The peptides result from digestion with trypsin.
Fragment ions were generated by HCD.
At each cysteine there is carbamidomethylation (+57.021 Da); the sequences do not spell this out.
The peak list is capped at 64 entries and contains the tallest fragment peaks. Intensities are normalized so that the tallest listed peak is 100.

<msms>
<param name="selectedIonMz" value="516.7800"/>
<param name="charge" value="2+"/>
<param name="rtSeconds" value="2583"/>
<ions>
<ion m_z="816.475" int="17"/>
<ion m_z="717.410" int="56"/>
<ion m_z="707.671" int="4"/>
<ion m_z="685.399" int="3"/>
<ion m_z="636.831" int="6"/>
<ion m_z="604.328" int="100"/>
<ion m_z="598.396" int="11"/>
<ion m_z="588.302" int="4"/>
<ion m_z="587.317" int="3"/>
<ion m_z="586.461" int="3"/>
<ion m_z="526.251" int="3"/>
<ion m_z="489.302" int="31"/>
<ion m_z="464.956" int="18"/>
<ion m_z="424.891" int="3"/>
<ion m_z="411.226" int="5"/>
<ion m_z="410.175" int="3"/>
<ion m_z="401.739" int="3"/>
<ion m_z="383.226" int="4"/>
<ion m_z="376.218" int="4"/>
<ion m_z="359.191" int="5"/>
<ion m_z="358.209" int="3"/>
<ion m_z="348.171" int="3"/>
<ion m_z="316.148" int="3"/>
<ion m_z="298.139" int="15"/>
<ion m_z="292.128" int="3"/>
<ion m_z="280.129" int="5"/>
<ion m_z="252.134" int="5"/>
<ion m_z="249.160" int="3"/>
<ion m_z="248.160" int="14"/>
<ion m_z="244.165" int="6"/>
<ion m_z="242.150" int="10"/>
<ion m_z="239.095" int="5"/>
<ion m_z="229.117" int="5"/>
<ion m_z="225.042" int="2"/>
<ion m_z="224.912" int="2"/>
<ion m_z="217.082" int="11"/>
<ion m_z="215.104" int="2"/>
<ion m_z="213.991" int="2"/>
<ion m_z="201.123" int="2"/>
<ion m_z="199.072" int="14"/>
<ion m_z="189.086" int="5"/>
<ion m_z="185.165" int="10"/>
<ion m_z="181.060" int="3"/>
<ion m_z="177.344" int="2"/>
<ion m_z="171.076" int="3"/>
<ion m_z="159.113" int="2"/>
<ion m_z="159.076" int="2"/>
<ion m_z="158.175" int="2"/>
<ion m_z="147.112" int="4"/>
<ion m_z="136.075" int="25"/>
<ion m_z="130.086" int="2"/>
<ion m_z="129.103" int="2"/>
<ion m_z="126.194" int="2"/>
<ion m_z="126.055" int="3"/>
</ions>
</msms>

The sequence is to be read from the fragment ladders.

Precursor (2+) at m/z 516.7800: neutral mass 1031.545 Da.

The y series is read from the C-terminus and starts from water plus a proton (19.018):
y1 147.112: +128.094 = K
y2 248.160: +101.048 = T
y3 376.218: +128.058 = Q
y4 489.302: +113.084 = L/I
y5 604.328: +115.026 = D
y6 717.410: +113.082 = L/I
y7 816.475: +99.065 = V
From: last y ion; to: whole peptide (MH+); difference: 216.08 = a gap consistent with D + T, or E + S

For the b series, read from the N-terminus and start from a proton (1.007):
b2 217.082: +216.075 = a gap consistent with D + T, or E + S
b3 316.148: +99.066 = V

That gives [216.075]VLDLQTK; these steps do not settle the rest. I and L are not distinguished.

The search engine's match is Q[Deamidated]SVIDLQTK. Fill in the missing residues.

Gap 216.075 -> Q[Deamidated]S (216.075)
Calculated mass 1031.550 Da; observed 1031.545 Da.

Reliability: secure
Fragment ions: y5 (604.328), y6 (717.410), y4 (489.302), y7 (816.475), b3-18 (298.139), y2 (248.160), b2-18 (199.072), b2 (217.082), int(LQ) (242.150), a2 (189.086), int(ID) (229.117), b4-18 (411.226), y3-17 (359.191), y3 (376.218), y1 (147.112), b5-18 (526.251), y3-18 (358.209), b3 (316.148), y1-18 (129.103), y1-17 (130.086), int(ID-28) (201.123)